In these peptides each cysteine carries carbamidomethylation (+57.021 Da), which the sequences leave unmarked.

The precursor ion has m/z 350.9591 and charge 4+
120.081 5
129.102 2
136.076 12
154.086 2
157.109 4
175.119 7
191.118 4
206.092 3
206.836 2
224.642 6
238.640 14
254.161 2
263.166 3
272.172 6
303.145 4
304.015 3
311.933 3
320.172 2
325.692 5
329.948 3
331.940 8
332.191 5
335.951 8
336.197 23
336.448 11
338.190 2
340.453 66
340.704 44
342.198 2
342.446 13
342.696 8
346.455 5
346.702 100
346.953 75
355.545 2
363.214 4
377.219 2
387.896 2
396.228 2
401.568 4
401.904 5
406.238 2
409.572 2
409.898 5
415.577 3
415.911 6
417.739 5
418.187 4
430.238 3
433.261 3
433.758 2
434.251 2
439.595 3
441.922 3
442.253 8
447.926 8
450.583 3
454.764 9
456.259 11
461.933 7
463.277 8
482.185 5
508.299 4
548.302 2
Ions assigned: 120.08 = imm F, 136.08 = imm Y, 157.11 = y1-H2O, 175.12 = y1, 238.64 = b3++, 254.16 = y2-H2O, 263.17 = y4++, 272.17 = y2, 303.15 = b2-NH3, 320.17 = b2, 346.46 = p-H2O++++, 346.70 = p-NH3++++, 346.95 = p-NH3++++ 13C, 377.22 = b8+++, 406.24 = y6-NH3++, 409.57 = b9+++, 430.24 = b6-NH3++, 454.76 = y7-NH3++, 463.28 = y7++, 508.30 = y4-NH3
Proposed peptide: YRRPFRPRPR (98%)
Modifications: none
Share of listed intensity explained: 45%
Backbone bonds with an ion: 5 of 9
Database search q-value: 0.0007
Order not shown by the fragments: Y1-R2, P4-R6, P7-R8

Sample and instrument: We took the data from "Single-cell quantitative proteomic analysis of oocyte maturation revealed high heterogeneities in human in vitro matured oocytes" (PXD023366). The sample was prepared from Homo sapiens. Protein cleavage by trypsin. Instrument: Q Exactive HF, HCD.